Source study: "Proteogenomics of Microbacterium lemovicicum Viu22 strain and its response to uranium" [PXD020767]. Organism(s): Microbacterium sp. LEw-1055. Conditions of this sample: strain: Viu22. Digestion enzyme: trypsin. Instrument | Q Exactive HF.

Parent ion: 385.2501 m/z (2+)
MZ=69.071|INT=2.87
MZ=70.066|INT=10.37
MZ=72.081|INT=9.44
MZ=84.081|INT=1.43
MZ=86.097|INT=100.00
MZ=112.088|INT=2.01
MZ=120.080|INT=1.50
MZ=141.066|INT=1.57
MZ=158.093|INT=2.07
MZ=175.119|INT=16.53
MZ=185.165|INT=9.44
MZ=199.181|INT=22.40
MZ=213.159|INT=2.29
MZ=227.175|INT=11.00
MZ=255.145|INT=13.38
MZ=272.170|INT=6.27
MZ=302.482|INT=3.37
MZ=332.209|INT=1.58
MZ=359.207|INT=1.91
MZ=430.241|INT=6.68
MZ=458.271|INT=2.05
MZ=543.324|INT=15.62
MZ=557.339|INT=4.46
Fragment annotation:
* 175.119 = y1
* 272.170 = y2
* 359.207 = y3
* 430.241 = y4
* 543.324 = y5
* 227.175 = b2
* 158.093 = y1-NH3
* 255.145 = y2-NH3
* 199.181 = a2
* 70.066 = P immonium
* 86.097 = L/I immonium
* 112.088 = R-NH3 immonium
Ranking:
1) ILLASPR [fairly high, 95%]
2) LLLASPR [very low, 5%]
The I/L forms fit the peaks equally well.
Mods: none
Chemical formula: C35H64N10O9
Calculated monoisotopic mass: 768.4858 Da
Error: -0.2 ppm
Matched intensity: 84%
Bond coverage: 5 of 6
Stretches of unproven order: none